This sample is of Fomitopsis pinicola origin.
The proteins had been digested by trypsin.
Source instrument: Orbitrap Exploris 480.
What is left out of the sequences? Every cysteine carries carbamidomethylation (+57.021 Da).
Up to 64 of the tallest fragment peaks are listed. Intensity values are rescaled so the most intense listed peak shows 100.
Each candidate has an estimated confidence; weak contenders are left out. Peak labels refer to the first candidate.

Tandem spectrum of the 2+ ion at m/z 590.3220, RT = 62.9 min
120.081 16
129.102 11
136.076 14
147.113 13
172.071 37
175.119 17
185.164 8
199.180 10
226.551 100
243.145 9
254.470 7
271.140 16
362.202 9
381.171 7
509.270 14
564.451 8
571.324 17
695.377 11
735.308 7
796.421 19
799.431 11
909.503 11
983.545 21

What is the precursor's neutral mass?
(m/z − 1.00728) × 2 = 1178.629 Da.

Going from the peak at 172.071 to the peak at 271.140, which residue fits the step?
They sit 99.069 apart, and that matches valine (V) (residue mass 99.068).

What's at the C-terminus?
That is lysine (K).

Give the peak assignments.
m/z 147.113: y1
m/z 362.202: y4
m/z 509.270: y5
m/z 695.377: y7
m/z 796.421: y8
m/z 909.503: y9
m/z 172.071: b2
m/z 271.140: b3
m/z 129.102: y1-H2O
m/z 243.145: a3
m/z 120.081: immonium F

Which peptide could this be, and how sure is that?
{"GNVITSVFSAGK": 0.99}

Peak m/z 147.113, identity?
At m/z 147.113: y1, corresponding to the last residue (K), charge 1+.

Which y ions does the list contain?
y1, y4, y5, y7, y8 and y9.

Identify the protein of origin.
NAD-binding protein (FOMPIDRAFT_1166908, S8DUX9, Fomitopsis schrenkii), residues 160 to 171.

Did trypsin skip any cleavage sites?
The peptide contains none.